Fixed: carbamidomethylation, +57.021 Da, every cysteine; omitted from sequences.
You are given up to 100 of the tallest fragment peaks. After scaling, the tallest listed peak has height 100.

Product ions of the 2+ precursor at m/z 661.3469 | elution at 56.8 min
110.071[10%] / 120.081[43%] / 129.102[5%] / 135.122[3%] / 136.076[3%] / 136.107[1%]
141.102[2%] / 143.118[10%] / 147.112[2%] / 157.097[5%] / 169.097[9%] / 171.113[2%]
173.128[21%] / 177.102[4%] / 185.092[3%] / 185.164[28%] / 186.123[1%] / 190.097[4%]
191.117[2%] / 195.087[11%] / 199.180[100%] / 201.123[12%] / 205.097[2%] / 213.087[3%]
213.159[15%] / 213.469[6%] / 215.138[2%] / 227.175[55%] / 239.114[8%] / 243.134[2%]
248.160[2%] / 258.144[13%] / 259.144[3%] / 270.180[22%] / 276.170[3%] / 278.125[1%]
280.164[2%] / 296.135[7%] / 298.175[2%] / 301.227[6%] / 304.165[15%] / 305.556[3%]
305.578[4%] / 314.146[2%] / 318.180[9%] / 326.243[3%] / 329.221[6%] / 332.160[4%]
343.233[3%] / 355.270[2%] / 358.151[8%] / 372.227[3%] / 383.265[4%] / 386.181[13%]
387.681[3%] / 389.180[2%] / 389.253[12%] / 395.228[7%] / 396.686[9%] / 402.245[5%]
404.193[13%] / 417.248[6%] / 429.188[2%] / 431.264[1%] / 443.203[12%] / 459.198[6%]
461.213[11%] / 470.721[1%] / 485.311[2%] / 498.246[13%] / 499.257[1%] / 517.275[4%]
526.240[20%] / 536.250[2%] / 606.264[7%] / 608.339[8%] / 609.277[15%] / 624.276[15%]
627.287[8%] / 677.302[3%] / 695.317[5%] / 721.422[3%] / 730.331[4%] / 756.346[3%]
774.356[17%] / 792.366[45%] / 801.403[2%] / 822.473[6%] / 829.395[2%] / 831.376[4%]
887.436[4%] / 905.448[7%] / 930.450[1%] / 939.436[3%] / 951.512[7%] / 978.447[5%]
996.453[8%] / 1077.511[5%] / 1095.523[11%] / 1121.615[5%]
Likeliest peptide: LIVGFPAYGHTF
Confidence in the match: 99%
Other possibilities: n/a
Modified residues: none; Molecular formula: C66H92N14O15; Theoretical neutral mass: 1320.6867 Da; Mass error: -5.6 ppm; Bond coverage: 8 of 11; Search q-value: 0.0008; Neutral mass: 1320.679 Da; Peptide ends: one end was not made by the enzyme; Residues whose order the peaks leave open: H10-F12
Identified fragments: 404.193 y3; 461.213 y4; 624.276 y5; 695.317 y6; 792.366 y7; 396.686 y7^2+; 939.436 y8; 996.453 y9; 1095.523 y10; 227.175 b2; 326.243 b3; 383.265 b4; 386.181 y3-18; 443.203 y4-18; 606.264 y5-18; 677.302 y6-18; 774.356 y7-18; 387.681 y7-18^2+; 978.447 y9-18; 1077.511 y10-18; 199.180 a2; 355.270 a4; 129.102 int VG-28; 141.102 int PA-28; 157.097 int VG; 169.097 int PA; 177.102 int GF-28; 185.164 int IV-28; 195.087 int GH; 205.097 int GF; 213.159 int IV; 239.114 int HT; 270.180 int IVG; 278.125 int GHT-18; 296.135 int GHT; 304.165 int VGF; 332.160 int PAY; 358.151 int YGH; 389.180 int PAYG; 417.248 int IVGF; 429.188 int AYGH; 459.198 int YGHT; 526.240 int PAYGH; 627.287 int PAYGHT; 110.071 imm H; 120.081 imm F; 136.076 imm Y

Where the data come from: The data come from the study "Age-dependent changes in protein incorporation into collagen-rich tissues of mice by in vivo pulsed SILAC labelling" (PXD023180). Species sampled: Mus musculus. Sample conditions: treatment: pulsed SILAC heavy lysine diet. Proteins were subjected to digestion with trypsin. These are HCD spectra.